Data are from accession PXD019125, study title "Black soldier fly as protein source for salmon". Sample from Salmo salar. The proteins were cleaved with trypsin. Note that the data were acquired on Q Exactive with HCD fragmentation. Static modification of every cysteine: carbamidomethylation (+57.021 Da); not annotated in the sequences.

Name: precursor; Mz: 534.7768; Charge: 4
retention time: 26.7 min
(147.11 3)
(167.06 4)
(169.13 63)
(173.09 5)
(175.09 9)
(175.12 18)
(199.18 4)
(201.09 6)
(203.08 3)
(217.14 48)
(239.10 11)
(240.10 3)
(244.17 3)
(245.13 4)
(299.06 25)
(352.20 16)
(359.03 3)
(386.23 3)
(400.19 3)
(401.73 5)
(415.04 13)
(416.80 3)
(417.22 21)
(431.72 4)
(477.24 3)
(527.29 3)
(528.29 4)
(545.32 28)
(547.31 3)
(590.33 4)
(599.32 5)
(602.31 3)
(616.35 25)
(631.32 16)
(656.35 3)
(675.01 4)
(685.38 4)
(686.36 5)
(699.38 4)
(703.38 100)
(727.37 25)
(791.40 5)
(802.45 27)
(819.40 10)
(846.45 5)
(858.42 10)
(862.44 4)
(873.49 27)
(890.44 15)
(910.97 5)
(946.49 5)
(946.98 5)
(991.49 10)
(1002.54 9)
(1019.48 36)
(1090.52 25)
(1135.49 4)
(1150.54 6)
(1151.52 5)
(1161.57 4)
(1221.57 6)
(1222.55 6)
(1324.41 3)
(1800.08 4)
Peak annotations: int(AE-CO) 173.09 | int(MA-CO) 175.09 | y1 175.12 | int(AE) 201.09 | int(MA) 203.08 | a2 217.14 | b2 245.13 | y6²⁺ 352.20 | y3-NH3 400.19 | y7²⁺ 401.73 | y3 417.22 | b8-H2O²⁺ 477.24 | y4-NH3 528.29 | y4 545.32 | y5-NH3 599.32 | y5 616.35 | y16³⁺ 631.32 | y17³⁺ 675.01 | y6-H2O 685.38 | y6-NH3 686.36 | y6 703.38 | y7 802.45 | y14²⁺ 846.45 | y8 873.49 | y15²⁺ 910.97 | y16²⁺ 946.49 | y9 1002.54
Best match: IMAEIREQYEAVSAKNQR
Assignment confidence: almost certain, 99%
Other possibilities: n/a
Explained intensity: 54%; Backbone bonds with an ion: 12 of 17; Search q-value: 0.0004; Protein's organism: Salmo salar; Precursor neutral mass: 2135.078 Da; Order not fixed by the main ion series: I5-Y9, N16-Q17